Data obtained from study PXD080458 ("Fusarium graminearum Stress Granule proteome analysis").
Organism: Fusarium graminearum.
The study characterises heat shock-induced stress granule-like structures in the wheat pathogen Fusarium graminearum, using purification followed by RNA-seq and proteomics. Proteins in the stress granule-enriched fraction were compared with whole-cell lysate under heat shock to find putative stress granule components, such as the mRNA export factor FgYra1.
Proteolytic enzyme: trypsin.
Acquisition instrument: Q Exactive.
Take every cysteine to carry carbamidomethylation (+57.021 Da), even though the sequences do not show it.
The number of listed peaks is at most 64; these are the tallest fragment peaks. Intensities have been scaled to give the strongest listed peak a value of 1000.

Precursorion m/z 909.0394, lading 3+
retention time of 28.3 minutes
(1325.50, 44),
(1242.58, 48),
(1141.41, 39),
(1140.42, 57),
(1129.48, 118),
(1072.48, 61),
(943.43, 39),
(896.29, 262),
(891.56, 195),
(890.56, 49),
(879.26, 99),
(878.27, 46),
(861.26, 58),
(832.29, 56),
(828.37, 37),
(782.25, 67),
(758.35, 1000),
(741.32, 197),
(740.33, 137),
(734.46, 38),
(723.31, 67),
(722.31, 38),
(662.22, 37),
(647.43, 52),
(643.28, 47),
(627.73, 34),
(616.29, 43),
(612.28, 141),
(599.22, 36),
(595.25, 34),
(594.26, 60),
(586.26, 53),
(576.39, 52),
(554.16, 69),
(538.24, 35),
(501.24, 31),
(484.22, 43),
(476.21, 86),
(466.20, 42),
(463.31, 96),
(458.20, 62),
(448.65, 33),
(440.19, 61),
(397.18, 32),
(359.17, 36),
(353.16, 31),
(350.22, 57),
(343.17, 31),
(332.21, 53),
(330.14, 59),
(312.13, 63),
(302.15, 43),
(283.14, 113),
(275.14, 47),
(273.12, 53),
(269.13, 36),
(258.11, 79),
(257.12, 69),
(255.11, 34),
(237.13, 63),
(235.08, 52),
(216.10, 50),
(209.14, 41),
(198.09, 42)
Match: SM[Oxidation]M[Oxidation]GDGGNNPFGGAGGAGGASGQPGQGGSQQ - 90%
Mods: oxidation on M2 and oxidation on M3
Formula: C105H161N37O45S2
Precursor mass error: +2.8 ppm
Explained intensity: 62%
Backbone bonds with an ion: 10 of 30
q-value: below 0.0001
Precursor neutral mass: 2724.096 Da
Order not fixed by the main ion series: S1-M2, M3-D5, G6-N8, P10-F11, G12-A14, G15-S21, G22-Q23, P24-Q26, G27-S29
Assigned peaks: 275.14 = y2; 476.21 = y5; 758.35 = y8; 943.43 = y10; 235.08 = b2; 554.16 = b5; 782.25 = b8; 896.29 = b9; 1140.42 = b11; 1325.50 = b14; 257.12 = y2-18; 258.11 = y2-17; 458.20 = y5-18; 586.26 = y6-18; 643.28 = y7-18; 740.33 = y8-18; 741.32 = y8-17; 832.29 = b9-64; 878.27 = b9-18; 879.26 = b9-17; 198.09 = int SQ-18; 216.10 = int SQ; 255.11 = int SGQ-18; 273.12 = int SGQ; 283.14 = int GQP; 302.15 = int PFG; 330.14 = int QGGS; 359.17 = int NPF; 397.18 = int PGQGG; 484.22 = int PGQGGS